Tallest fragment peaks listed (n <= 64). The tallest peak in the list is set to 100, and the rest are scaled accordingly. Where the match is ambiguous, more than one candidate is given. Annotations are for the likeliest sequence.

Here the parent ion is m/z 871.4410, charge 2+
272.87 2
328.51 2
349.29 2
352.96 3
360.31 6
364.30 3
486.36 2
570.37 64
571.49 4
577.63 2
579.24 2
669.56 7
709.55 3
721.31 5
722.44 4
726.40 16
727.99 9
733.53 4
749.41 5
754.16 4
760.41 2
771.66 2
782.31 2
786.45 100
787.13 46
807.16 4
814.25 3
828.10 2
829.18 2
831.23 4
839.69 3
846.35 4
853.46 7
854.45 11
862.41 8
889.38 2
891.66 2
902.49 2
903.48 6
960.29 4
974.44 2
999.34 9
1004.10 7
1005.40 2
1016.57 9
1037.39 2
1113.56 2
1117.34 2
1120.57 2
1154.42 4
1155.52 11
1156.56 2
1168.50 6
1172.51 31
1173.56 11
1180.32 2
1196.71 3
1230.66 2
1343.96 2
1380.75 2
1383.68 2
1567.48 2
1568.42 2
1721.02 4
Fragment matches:
360.31,y3
570.37,y5
571.49,y5 M+1
669.56,y6
709.55,y7-NH3
726.40,y7
760.41,a7
786.45,y14++
839.69,y8
903.48,b8
999.34,b9-NH3
1016.57,b9
1155.52,b11-NH3
1156.56,b11-NH3 M+1
1172.51,b11
1173.56,b11 M+1
1196.71,y11
1343.96,y12
ID: GIPMM[+15.9949]NQDIGVPLGQR (80%); or GIPM[+15.9949]MNQDIGVPLGQR (15%)
Positional isomers that this scan does not fully resolve.
Neutral mass: 1740.867 Da

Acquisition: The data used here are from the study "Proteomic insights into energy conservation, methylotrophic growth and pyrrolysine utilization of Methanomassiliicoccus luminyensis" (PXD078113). The sample was taken from Methanomassiliicoccus luminyensis B10. The study compares the proteome of the hydrogen-dependent methylotrophic methanogen Methanomassiliicoccus luminyensis grown on different methyl substrates (methanol, methanol plus acetate, methanol plus trimethylamine, trimethylamine alone) in triplicate cultures. It examines methyltransferases, energy conservation complexes and pyrrolysine utilization, including amber codon readthrough. Sample details: strain: B10 (DSM 25720); material: cell pellet; medium: Mpt1 medium with 16.7 mM trimethylamine; setting: anoxic batch culture, H2/CO2 80:20, 37 °C, dark; time: early exponential growth phase; extract: whole-cell protein, SDS-PAGE in-gel digest. The proteins had been digested by trypsin. Tandem mass spectra were obtained on LTQ Orbitrap by means of CID fragmentation. Fragments were measured at unit resolution, so match them within 0.5 m/z.